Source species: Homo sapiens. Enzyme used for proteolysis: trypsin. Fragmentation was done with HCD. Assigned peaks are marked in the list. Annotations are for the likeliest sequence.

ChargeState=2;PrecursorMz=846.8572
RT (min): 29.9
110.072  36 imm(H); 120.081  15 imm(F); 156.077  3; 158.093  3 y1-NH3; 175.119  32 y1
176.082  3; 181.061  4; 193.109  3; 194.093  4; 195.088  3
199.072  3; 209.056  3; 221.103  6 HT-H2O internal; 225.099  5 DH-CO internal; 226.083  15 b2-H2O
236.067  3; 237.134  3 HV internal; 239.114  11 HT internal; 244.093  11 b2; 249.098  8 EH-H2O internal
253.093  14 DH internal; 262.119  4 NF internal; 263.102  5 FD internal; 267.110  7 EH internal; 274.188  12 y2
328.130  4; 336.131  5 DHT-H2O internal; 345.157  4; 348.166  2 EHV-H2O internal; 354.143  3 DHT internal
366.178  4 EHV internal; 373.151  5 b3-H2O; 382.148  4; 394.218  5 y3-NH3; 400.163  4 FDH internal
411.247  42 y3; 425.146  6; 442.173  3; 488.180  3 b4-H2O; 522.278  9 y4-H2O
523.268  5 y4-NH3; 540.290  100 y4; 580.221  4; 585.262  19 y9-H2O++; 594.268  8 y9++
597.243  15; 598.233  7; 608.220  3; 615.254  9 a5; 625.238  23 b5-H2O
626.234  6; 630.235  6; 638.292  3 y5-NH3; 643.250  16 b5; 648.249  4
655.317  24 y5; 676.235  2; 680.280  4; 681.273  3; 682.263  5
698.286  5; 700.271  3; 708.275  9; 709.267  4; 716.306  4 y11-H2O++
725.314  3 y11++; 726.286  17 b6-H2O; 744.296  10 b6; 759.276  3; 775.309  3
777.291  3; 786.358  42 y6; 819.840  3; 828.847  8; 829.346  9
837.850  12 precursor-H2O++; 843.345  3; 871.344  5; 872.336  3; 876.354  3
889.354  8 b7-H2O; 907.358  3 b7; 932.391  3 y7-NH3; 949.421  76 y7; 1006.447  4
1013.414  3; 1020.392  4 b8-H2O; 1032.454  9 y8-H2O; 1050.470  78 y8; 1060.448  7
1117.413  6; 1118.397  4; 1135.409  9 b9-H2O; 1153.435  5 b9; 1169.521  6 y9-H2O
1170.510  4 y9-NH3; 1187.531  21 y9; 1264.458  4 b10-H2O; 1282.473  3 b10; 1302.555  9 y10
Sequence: ENFDHTYMDEHVR
Reliability: 0.99
Modifications: none
Formula: C72H101N21O25S
Calculated mass: 1691.6998 Da
Precursor mass error: +0.0 ppm
Intensity explained: 80%
Cleavages seen: 11 of 12
From protein: Probable tubulin polyglutamylase TTLL9 (TTLL9, Q3SXZ7)